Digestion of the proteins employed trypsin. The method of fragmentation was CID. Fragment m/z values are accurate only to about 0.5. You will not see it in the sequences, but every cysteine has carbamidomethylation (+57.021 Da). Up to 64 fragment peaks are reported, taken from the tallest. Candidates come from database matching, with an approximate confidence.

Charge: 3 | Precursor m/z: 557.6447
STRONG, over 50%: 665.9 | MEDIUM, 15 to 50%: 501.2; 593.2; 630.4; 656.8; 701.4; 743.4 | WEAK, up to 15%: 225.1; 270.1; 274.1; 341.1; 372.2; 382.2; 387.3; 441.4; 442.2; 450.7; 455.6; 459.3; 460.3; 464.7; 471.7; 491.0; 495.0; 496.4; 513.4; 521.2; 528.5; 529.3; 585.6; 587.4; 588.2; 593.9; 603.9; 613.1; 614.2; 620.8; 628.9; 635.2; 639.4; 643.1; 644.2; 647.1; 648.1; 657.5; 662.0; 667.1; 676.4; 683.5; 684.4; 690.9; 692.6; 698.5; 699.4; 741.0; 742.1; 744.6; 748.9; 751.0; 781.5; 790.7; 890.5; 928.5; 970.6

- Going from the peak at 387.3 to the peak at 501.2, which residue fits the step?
  The gap is 113.9, which matches asparagine (N), residue mass 114.0.

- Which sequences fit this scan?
  GLVAPQNTFLENIVR
Conf.: confident

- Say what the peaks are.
  270.1  b3
274.1  y2
341.1  b4 or b7++
372.2  y6++
387.3  y3
464.7  b9++
496.4  y8++
501.2  y4
521.2  b10++
630.4  y5
656.8  y11-H2O++
665.9  y11++
699.4  b13++
701.4  y12++
743.4  y6
744.6  y6 M+1
748.9  b14++
751.0  y13++
781.5  b8
890.5  y7
928.5  b9